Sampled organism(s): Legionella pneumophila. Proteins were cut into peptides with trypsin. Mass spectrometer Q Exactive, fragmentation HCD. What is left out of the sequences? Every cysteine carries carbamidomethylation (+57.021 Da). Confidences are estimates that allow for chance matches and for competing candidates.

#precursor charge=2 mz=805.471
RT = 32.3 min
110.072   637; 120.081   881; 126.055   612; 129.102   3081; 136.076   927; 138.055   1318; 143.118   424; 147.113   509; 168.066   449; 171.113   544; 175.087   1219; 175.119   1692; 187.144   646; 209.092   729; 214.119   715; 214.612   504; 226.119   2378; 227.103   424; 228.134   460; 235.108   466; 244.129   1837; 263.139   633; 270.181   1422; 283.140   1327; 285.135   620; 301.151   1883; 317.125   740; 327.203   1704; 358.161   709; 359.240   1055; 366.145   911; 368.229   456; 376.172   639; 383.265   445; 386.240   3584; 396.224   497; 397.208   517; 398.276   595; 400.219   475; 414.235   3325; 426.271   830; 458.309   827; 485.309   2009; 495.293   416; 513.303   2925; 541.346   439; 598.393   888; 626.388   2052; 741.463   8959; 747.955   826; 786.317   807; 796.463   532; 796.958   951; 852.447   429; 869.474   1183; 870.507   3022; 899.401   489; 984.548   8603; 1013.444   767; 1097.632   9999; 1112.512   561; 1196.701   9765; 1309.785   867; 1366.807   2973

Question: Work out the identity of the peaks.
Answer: 143.118 is internal GI-CO, 171.113 is internal GI, 175.119 is y1+, 226.119 is b2-H2O+, 227.103 is b2-NH3+, 228.134 is internal LN, 244.129 is b2+, 270.181 is internal GIV, 283.140 is b3-H2O+, 301.151 is b3+, 327.203 is internal VLN, 359.240 is y3+, 383.265 is internal GIVL, 386.240 is a4+, 396.224 is b4-H2O+, 397.208 is b4-NH3+, 398.276 is internal KGIV, 414.235 is b4+, 458.309 is y4+, 485.309 is a5+, 495.293 is b5-H2O+, 513.303 is b5+, 598.393 is a6+, 626.388 is b6+, 741.463 is y7+, 747.955 is y14++, 796.463 is p-H2O++, 796.958 is p-NH3++, 852.447 is b8-NH3+, 869.474 is b8+, 870.507 is y8+, 984.548 is y9+, 1097.632 is y10+, 1196.701 is y11+, 1309.785 is y12+, 1366.807 is y13+

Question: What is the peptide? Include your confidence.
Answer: DKGIVLNEPSVVALR, probability 99%